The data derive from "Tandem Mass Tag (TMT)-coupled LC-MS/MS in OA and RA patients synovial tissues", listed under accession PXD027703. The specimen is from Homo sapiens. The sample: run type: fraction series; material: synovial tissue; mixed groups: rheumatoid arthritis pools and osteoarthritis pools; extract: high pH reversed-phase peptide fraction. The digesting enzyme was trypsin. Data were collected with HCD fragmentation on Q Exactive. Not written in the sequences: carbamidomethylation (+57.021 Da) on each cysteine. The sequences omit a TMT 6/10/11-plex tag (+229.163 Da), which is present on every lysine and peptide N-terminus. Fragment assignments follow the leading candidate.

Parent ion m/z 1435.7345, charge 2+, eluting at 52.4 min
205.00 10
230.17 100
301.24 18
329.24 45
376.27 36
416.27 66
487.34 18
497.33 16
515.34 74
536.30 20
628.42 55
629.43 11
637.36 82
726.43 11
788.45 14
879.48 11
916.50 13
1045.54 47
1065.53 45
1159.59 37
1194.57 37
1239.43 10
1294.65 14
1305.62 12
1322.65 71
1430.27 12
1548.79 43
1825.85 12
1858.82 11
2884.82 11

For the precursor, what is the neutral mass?
2869.454 Da = 2 × (m/z − 1.00728).

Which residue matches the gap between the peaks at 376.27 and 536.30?
Taking the difference yields 160.03, in agreement with cysteine (C) with carbamidomethylation, residue mass 160.03.

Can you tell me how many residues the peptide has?
A total of 20 residues.

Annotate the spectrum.
376.27: y1; 536.30: y2; 637.36: y3; 879.48: y5; 1065.53: y7; 1194.57: y8; 1548.79: y11; 329.24: b1; 416.27: b2; 515.34: b3; 628.42: b4; 788.45: b5; 916.50: b6; 1045.54: b7; 1159.59: b8; 1322.65: b9; 497.33: b3-H2O; 1305.62: b9-NH3; 301.24: a1; 487.34: a3; 1294.65: a9; 230.17: intact tag

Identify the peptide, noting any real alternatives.
  VSVLCQENYLIQEGEEITCK	secure, 99%

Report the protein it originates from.
Complement factor H (CFH, P08603), residues 835 to 854.

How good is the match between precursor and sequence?
Expected m/z 1435.7376; deviation -2.2 ppm.

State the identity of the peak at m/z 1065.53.
Ion y7 is the peak at m/z 1065.53: the last 7 residues (GEEITCK), charge 1+.

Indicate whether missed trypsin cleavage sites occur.
None were missed.